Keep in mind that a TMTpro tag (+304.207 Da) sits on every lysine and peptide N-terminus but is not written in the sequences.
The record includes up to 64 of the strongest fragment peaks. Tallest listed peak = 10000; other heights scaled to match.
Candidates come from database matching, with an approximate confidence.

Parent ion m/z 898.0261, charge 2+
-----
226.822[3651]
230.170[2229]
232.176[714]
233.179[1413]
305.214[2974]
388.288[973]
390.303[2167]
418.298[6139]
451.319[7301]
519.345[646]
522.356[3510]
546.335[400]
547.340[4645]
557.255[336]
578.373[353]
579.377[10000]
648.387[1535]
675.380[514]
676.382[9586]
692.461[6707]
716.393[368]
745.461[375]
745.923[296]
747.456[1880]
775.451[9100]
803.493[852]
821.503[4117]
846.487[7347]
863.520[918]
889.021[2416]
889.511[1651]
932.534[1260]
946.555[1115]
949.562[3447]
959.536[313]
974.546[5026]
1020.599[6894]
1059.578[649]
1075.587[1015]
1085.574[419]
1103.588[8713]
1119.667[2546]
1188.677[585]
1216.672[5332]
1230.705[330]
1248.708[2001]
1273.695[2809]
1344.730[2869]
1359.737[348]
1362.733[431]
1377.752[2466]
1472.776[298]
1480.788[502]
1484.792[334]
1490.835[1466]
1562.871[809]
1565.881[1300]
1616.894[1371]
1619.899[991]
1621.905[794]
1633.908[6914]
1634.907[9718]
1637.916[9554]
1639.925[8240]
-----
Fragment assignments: 579.377 (y3), 676.382 (b3), 775.451 (b4), 1103.588 (b7), 846.487 (b5), 451.319 (y1), 1020.599 (y7), 692.461 (y4), 418.298 (b1), 1216.672 (b8), 974.546 (b6), 547.340 (b2), 821.503 (y5), 522.356 (y2), 949.562 (y6), 305.214 (whole tag), 1344.730 (b10), 1273.695 (b9), 1119.667 (y8), 1377.752 (y10), 889.021 (prec-H2O++), 390.303 (a1), 1248.708 (y9), 747.456 (a4), 889.511 (prec-NH3++), 648.387 (a3), 932.534 (y6-NH3), 946.555 (a6), 1075.587 (a7), 803.493 (y5-H2O), 519.345 (a2), 1188.677 (a8), 1085.574 (b7-H2O), 1359.737 (y10-H2O), 1230.705 (y9-H2O)
Suggested sequence: LEEVAQELGAK
Certainty: very high, 99%
Modified residues: only the fixed ones
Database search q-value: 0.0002
Protein match: Thioredoxin (B9G79_06925, A0A1Z3N778)
Position in protein: 43-53
Order not fixed by the main ion series: none

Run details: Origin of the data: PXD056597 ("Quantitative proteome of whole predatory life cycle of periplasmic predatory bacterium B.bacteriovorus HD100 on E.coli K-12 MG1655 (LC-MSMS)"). This one is from Bdellovibrio bacteriovorus HD100. Experimental condition: strain: HD100 and K-12 MG1655; material: cell pellet; genotype: wild type; medium: Ca/HEPES buffer. Enzyme: trypsin. Spectrometer: Orbitrap Fusion Lumos.